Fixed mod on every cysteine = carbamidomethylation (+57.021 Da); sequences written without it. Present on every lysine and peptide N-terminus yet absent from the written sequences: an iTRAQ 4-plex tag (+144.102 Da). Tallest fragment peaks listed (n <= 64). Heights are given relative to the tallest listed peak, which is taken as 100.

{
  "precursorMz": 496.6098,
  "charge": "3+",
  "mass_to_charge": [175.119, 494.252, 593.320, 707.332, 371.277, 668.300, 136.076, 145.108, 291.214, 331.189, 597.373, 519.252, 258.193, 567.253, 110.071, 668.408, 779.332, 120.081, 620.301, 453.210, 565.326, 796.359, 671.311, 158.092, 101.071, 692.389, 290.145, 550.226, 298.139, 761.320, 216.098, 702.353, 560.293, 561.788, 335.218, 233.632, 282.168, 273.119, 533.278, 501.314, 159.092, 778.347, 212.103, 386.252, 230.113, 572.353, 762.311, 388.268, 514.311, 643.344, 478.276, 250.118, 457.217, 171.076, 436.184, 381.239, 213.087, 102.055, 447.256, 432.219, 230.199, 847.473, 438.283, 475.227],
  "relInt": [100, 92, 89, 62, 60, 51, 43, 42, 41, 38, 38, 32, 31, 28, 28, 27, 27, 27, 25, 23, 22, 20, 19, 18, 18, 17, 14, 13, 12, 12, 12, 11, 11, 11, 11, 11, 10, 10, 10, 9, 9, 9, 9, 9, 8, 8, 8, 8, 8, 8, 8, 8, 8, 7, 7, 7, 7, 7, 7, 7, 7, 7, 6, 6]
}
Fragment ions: 175.119 -> y1+ +R | 432.219 -> y3+ +QE | 519.252 -> y4+ +S | 620.301 -> y5+ +T | 707.332 -> y6+ +S | 258.193 -> b1+ +L | 371.277 -> b2+ +I | 597.373 -> b4+ +PE | 668.408 -> b5+ +A | 158.092 -> y1-NH3+ | 230.199 -> a1+ | 298.139 -> int(PEA) | 101.071 -> immonium Q | 102.055 -> immonium E | 145.108 -> whole tag
Candidate: LIPEALSTSQER
Assignment confidence: secure, 99%
Mods: only the fixed ones; Calculated mass: 1486.8113 Da; Matched intensity: 36%; Backbone bonds with an ion: 9 of 11; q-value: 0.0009; Measured neutral mass: 1486.808 Da; Order taken from the database: P3-E4, Q10-E11

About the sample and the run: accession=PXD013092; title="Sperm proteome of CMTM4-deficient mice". This one is from Mus musculus. Experimental condition: material: sperm; itraq mix: Cmtm4 knockout and wild type. The proteins underwent trypsin digestion. The experiment used Q Exactive as its mass spectrometer.